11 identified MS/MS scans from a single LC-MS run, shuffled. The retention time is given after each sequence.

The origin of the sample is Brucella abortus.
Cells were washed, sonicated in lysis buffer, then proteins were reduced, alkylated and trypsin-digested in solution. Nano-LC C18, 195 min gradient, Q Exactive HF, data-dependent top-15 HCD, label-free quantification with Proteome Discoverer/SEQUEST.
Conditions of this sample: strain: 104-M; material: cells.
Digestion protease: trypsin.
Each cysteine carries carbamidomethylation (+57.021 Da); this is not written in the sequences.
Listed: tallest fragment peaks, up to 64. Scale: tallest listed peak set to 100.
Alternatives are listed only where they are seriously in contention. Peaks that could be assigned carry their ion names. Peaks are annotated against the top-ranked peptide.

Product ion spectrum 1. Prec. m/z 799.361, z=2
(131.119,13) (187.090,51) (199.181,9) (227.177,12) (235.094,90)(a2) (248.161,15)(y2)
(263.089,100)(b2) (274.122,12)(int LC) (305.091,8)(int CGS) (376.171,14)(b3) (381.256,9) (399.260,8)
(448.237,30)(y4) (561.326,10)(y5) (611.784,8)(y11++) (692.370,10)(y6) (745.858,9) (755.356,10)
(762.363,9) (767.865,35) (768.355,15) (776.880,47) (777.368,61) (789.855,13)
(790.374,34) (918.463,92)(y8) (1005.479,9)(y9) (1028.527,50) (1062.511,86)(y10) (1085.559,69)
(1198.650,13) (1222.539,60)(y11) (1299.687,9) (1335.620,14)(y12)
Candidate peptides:
  MMLCGSPEMLAETK (prob. 0.99)
Likely interfering peptide: ILATLGPASGEEAVIR (2+, m/z 798.95): b2 227.177, b4 399.260, y11 1085.559, y12 1198.650, y13 1299.687
RT: 52.8 min

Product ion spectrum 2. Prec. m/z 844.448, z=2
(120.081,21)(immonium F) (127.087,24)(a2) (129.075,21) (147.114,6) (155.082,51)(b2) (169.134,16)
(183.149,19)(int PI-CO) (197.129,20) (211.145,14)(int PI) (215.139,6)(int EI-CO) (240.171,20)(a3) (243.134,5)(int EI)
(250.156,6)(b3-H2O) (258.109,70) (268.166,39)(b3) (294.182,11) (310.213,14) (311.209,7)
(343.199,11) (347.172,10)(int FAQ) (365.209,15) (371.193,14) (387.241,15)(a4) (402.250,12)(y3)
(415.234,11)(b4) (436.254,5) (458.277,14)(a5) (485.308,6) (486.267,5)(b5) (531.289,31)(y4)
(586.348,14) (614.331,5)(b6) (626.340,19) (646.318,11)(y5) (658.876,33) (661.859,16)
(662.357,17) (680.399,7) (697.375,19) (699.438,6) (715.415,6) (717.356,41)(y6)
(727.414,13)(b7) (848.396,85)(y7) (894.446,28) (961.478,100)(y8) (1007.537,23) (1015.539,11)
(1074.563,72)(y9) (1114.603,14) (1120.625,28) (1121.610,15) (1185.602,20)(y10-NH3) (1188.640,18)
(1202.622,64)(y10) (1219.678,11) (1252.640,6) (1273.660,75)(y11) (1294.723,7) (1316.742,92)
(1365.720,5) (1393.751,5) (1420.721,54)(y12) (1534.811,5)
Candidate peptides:
  GPIFAQLLMADEINR (prob. 0.99)
RT: 73.4 min

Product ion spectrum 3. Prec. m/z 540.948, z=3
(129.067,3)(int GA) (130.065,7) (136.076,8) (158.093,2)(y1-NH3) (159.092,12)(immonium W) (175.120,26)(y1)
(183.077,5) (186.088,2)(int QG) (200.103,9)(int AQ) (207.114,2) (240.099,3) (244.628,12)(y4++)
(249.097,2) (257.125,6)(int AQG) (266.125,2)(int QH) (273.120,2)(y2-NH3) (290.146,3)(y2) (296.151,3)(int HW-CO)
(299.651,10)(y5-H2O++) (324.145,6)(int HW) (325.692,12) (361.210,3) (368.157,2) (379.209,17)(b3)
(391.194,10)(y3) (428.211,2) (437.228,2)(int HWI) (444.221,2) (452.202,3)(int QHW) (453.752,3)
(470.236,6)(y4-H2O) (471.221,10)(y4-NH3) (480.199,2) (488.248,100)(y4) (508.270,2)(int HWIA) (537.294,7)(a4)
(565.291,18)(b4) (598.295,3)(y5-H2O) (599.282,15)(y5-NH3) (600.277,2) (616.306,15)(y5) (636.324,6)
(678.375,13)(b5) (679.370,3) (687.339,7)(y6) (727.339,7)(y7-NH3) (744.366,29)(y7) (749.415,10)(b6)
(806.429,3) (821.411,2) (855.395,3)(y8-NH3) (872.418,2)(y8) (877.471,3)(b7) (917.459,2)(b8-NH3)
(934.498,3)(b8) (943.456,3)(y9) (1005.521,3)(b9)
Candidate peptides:
  IQHWIAQGAQPTDR (prob. 0.99)
RT: 31.8 min

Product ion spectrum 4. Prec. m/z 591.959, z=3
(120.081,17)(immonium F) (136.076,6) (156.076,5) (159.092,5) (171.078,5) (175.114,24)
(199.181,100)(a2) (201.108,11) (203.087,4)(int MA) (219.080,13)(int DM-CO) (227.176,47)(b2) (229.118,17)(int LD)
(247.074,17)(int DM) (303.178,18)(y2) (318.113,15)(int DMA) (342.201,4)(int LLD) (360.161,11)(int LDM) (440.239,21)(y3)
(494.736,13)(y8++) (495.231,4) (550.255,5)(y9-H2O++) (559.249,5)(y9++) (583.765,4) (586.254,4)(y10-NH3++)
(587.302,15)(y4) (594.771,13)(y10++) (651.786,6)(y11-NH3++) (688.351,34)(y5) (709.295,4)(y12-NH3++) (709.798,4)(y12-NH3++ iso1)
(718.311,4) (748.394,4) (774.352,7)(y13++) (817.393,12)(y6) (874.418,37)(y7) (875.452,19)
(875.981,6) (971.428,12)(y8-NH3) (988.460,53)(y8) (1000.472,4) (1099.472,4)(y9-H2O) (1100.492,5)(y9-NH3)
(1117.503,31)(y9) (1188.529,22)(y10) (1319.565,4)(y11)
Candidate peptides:
  LLLDMAENGETFHQR (prob. 0.99)
RT: 50.7 min

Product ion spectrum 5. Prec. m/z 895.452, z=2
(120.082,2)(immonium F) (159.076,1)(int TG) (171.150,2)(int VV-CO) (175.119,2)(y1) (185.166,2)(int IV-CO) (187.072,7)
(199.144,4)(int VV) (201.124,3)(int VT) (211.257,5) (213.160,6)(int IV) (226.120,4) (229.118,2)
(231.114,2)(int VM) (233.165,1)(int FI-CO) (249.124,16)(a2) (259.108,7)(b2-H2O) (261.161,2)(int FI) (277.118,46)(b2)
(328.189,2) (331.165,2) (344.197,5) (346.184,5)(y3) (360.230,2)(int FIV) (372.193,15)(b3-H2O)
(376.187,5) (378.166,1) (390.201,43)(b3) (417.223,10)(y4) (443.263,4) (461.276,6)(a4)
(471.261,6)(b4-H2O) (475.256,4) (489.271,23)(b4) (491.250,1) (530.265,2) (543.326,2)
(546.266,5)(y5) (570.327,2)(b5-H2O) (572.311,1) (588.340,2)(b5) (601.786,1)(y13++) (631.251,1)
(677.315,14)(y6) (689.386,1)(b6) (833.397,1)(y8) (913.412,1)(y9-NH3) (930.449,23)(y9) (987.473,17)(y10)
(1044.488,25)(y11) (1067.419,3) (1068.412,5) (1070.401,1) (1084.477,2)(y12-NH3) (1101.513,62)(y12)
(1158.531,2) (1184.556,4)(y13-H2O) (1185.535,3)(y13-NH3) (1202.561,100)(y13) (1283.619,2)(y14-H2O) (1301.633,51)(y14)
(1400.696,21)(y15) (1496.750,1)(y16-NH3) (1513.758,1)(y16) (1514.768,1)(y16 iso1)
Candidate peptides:
  EFIVVTGGGPGVMEAGNR (prob. 0.99)
RT: 54.3 min

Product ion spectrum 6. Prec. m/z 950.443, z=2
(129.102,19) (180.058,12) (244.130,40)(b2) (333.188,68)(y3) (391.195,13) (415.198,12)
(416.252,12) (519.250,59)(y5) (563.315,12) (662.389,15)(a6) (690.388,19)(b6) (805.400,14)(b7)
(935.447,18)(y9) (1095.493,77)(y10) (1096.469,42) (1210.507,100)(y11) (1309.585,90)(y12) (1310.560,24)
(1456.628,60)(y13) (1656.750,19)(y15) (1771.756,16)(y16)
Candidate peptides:
  KDSLFVDCSTIDADSAR (prob. 0.99)
RT: 45.1 min

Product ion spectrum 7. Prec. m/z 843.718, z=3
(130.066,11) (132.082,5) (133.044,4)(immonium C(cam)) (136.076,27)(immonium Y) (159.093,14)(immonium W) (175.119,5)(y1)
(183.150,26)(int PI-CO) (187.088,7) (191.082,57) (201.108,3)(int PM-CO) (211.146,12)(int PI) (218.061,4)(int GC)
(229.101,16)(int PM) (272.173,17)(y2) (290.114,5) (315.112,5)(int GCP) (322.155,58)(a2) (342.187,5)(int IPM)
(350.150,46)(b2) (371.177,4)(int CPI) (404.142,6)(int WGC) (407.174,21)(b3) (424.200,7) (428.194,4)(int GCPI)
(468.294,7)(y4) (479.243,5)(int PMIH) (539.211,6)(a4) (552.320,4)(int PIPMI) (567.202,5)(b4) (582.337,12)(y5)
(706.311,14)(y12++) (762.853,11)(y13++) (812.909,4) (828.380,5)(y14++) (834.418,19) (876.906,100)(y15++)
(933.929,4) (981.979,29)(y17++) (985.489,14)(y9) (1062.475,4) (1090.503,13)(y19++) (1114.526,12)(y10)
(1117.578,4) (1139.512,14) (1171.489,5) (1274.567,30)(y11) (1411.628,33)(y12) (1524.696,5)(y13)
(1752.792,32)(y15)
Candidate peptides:
  YWGCPIPMIHCESCGVNPVPR (prob. 0.99)
RT: 57.1 min

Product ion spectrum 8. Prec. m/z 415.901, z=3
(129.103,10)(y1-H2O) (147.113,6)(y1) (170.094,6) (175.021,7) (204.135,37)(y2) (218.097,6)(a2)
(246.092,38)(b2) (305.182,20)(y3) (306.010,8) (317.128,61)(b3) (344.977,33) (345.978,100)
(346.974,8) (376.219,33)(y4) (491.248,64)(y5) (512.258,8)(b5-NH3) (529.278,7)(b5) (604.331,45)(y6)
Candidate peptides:
  NMAVLILDATGK (prob. 0.99)
RT: 64.2 min

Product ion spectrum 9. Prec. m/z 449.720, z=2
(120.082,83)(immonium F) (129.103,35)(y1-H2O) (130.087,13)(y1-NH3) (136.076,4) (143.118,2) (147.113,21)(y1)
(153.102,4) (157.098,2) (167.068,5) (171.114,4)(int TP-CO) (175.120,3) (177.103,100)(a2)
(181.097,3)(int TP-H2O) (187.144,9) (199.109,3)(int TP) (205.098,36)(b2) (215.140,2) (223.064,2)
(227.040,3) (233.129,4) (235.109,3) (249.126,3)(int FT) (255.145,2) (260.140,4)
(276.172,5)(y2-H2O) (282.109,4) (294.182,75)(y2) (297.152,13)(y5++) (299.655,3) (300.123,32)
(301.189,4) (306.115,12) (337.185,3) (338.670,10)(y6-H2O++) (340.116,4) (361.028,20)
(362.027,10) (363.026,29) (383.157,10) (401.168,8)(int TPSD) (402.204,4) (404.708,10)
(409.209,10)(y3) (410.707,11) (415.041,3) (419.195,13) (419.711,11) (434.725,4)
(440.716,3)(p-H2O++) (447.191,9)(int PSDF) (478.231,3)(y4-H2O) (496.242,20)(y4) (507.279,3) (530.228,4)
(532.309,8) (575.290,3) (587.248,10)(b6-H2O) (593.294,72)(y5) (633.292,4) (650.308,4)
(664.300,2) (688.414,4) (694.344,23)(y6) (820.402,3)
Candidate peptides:
  GFTPSDFK (prob. 0.99)
RT: 39.4 min

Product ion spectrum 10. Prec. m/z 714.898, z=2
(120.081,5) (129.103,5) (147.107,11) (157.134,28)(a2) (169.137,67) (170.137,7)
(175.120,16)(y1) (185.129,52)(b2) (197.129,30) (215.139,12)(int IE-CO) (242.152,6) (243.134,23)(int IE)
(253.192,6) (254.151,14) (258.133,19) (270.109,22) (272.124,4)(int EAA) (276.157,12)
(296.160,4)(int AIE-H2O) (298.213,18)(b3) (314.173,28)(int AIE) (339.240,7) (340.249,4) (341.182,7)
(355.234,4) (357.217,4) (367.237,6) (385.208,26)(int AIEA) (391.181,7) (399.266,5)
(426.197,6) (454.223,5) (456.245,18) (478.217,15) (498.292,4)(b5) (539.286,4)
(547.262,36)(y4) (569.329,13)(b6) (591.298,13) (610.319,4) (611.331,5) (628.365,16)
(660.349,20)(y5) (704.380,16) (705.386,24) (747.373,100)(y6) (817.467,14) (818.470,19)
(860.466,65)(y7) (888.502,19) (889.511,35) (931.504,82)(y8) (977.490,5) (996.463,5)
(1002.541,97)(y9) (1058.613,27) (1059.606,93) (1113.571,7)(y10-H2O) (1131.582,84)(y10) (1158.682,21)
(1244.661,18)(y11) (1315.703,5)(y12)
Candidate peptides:
  LAIEAAISLGWER (prob. 0.99)
RT: 68.7 min

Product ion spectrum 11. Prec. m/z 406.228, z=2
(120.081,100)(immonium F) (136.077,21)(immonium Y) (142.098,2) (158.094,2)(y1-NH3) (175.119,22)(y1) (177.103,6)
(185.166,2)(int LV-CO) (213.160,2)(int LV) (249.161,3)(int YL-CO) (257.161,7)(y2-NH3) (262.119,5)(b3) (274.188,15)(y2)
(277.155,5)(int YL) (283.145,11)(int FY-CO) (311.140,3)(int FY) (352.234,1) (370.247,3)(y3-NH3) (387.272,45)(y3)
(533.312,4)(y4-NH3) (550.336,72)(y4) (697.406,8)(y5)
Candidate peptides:
  GGFYLVR (prob. 0.99)
RT: 45.9 min